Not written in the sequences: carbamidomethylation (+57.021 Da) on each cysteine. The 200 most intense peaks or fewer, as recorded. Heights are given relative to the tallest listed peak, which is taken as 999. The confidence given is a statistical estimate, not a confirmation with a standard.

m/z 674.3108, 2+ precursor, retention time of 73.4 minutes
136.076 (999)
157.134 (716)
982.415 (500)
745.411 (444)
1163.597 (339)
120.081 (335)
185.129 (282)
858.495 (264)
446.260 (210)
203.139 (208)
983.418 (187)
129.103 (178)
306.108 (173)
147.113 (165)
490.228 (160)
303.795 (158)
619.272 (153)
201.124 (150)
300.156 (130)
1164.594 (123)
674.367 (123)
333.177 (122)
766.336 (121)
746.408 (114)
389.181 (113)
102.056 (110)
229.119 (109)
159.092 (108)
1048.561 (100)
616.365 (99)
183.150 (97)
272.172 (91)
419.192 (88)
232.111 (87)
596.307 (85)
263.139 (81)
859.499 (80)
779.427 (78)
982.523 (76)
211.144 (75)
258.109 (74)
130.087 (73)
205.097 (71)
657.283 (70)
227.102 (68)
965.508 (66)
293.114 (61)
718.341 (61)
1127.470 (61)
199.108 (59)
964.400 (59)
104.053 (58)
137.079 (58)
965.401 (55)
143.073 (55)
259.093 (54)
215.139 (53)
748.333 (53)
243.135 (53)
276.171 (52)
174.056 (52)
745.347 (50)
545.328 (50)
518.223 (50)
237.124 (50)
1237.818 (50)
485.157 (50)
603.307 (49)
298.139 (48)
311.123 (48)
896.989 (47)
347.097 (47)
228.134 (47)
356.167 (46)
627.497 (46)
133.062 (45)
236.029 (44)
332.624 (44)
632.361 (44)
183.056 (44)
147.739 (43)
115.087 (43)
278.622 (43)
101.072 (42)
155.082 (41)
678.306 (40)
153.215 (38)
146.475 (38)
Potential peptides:
1. TPYQEFTDYLA, secure, 99%
Mods: none; Monoisotopic mass: 1346.6030 Da; Matched intensity: 35%; Bonds covered: 6 of 10; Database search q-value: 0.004; Source protein: Small ribosomal subunit protein uS5 (LOC116291172, A0A6P8HCJ6); Neutral mass: 1346.607 Da
Labelled peaks:
y2	203.139
b2	199.108
b4	490.228
b5	619.272
b6	766.336
b8	982.415
y2-18	185.129
b6-18	748.333
b8-18	964.400
b9-18	1127.470
int(PYQ)	389.181
int(PYQE)	518.223
immonium Q	101.072
immonium E	102.056
immonium F	120.081
immonium Y	136.076
immonium Y+i	137.079
b8-18+i	965.401
b8+i	983.418

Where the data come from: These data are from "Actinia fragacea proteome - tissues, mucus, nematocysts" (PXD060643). Origin (species): Actinia fragacea. Sample conditions: extract: SDT buffer protein extract, trypsin digest. Peptides were generated by digestion with trypsin. Data were collected with HCD fragmentation on Q Exactive HF.